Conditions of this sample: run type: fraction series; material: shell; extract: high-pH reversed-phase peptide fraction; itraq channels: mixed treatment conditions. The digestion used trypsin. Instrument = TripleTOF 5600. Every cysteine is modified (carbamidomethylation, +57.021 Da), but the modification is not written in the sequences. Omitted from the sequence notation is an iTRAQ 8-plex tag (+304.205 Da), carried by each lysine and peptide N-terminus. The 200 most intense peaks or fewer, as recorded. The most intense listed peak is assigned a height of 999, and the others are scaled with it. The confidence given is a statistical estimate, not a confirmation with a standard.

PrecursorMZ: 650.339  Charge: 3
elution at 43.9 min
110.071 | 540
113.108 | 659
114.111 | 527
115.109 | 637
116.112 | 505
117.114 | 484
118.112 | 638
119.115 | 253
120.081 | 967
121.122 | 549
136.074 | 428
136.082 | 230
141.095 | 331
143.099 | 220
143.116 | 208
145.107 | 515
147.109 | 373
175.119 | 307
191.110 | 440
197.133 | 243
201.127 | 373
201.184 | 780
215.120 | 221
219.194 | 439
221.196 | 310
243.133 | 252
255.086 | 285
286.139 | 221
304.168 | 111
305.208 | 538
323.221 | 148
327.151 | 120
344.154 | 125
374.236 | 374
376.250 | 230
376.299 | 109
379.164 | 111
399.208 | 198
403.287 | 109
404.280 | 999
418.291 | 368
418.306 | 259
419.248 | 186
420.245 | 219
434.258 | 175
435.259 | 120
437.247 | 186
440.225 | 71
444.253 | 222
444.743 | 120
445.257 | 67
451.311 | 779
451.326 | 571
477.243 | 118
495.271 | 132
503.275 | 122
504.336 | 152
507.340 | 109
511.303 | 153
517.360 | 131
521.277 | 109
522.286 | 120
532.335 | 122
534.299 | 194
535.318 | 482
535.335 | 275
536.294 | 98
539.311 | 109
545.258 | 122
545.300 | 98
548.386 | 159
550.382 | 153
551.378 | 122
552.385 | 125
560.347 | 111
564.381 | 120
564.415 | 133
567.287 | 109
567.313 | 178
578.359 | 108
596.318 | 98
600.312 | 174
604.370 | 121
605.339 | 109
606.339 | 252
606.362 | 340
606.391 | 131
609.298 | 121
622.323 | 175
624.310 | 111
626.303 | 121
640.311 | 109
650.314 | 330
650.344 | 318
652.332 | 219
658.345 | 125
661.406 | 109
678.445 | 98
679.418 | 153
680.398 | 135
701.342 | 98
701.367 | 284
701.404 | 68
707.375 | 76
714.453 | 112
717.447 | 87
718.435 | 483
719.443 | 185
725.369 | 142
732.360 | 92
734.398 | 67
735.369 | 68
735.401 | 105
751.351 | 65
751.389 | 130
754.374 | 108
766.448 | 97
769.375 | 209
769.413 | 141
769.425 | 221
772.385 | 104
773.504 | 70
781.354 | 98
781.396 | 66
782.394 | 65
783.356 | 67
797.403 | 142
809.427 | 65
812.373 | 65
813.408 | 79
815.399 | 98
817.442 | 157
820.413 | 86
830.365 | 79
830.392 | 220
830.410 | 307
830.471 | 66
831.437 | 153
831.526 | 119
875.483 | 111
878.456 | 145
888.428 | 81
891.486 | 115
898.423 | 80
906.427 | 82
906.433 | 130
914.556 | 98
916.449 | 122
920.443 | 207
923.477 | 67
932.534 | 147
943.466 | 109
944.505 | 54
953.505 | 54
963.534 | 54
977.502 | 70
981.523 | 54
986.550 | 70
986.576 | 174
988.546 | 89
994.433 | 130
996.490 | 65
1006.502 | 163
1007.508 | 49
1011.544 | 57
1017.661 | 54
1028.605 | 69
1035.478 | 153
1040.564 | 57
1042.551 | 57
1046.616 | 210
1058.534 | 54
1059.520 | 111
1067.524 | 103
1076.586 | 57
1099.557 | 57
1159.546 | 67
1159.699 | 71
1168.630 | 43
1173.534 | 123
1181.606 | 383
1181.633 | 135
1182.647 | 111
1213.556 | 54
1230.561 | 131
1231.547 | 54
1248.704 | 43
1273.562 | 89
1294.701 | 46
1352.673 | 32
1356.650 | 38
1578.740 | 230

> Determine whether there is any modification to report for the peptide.
Yes - deamidation on N7.

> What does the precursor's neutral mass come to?
It comes to 1947.995 Da, via (m/z − 1.00728) × 3.

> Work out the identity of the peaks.
113.108 → tag reporter
114.111 → tag reporter
115.109 → tag reporter
116.112 → tag reporter
117.114 → tag reporter
118.112 → tag reporter
119.115 → tag reporter
121.122 → tag reporter
136.074 → imm(Y)
175.119 → y1
404.280 → b1
437.247 → y3
535.318 → b2
578.359 → a3
600.312 → y4
606.362 → b3
701.367 → y5
830.410 → y6
891.486 → b6
943.466 → y7
1006.502 → b7
1007.508 → b7 M+1
1173.534 → y9
1213.556 → y10-NH3
1230.561 → y10

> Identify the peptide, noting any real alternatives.
VMAIGDN[Deamidated]IETYYVR (prob. 0.95)